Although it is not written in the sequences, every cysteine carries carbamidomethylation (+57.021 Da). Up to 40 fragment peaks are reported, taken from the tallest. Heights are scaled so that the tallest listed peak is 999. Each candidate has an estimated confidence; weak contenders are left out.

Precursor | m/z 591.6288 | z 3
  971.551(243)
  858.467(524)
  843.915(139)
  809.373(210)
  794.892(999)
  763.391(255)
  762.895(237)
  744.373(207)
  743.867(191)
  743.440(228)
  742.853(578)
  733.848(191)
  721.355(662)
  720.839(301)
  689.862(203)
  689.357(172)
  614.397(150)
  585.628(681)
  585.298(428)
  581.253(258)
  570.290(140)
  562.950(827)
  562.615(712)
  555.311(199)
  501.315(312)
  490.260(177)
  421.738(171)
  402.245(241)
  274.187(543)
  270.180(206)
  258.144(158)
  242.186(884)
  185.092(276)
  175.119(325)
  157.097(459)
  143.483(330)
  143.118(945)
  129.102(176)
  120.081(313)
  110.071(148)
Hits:
1) SPFGM[Oxidation]EHLDEIVVQR - 0.95
PTMs: oxidation on M5
Formula: C77H121N21O25S
Precursor mass error: +4.6 ppm
Intensity explained: 52%
Bond coverage: 10 of 14
Species: Caenorhabditis elegans
Observed mass: 1771.865 Da
Peptide ends: one end was not made by the enzyme
Stretches of unproven order: G4-H7, V13-Q14
Annotated peaks: 794.892: y13++, 562.950: y14+++ iso1, 562.615: y14+++, 721.355: y12++, 858.467: y7+, 157.097: a2+, 175.119: y1+, 120.081: immonium F, 501.315: y4+, 185.092: b2+, 763.391: y13-CH4SO++ iso1, 971.551: y8+, 402.245: y3+, 762.895: y13-CH4SO++, 743.440: y6+, 689.862: y12-CH4SO++ iso1, 689.357: y12-CH4SO++, 614.397: y5+, 110.071: immonium H, 570.290: parent-CH4SO+++

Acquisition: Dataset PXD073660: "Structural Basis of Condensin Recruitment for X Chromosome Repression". This one is from Caenorhabditis elegans. Sample details: treatment: BS3 cross-linking; dose: 0.5 mM BS3; extract: in-gel trypsin digest of cross-linked bands. The digestion used trypsin. Analysis was carried out on Orbitrap Ascend.